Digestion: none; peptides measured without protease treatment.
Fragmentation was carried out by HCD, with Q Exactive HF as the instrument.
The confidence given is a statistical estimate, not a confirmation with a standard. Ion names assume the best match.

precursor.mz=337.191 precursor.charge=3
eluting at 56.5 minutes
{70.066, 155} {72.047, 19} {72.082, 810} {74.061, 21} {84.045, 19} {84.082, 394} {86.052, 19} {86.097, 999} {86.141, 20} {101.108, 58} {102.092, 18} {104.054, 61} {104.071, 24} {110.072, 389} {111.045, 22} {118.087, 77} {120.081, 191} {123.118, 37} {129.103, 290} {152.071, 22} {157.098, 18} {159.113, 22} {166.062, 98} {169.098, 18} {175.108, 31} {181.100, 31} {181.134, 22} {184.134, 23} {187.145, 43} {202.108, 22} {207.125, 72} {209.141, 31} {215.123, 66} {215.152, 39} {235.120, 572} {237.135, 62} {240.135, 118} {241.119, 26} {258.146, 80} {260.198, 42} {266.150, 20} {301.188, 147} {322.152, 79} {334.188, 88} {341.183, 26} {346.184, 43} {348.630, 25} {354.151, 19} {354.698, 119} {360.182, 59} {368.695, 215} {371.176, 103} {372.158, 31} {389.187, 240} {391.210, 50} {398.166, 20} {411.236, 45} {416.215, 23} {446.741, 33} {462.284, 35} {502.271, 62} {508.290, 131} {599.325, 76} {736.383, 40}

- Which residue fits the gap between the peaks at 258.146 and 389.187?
  The gap amounts to 131.041; the matching residue is methionine (M) at residue mass 131.040.

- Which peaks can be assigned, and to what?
  70.066: imm(P), 72.082: imm(V), 84.045: imm(E-H2O), 84.082: imm(K-NH3), 86.097: imm(L/I), 101.108: a1, 104.054: imm(M), 110.072: imm(H), 118.087: y1, 157.098: y2-H2O, 175.108: y2, 207.125: internal PH-CO, 209.141: internal HV-CO, 235.120: internal PH, 237.135: internal HV, 240.135: b2-H2O, 241.119: b2-NH3, 258.146: b2, 334.188: internal PHV, 360.182: b6-NH3²⁺, 368.695: b6²⁺, 371.176: b3-H2O, 372.158: b3-NH3, 389.187: b3, 391.210: internal PHVG, 411.236: y4, 446.741: b8²⁺, 502.271: b4, 508.290: y5, 599.325: b5, 736.383: b6

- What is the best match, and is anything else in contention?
  KEMLPHVGV (0.99)

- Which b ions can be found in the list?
  b2, b3, b4, b5, b6 and b8.

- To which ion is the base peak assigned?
  Assignment for m/z 86.097: imm(L/I), i.e. the immonium ion of leucine or isoleucine.

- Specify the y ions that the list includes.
  y1, y2, y4 and y5.

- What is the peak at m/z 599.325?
  That's b5 at m/z 599.325, in other words the first 5 residues (KEMLP), charge 1+.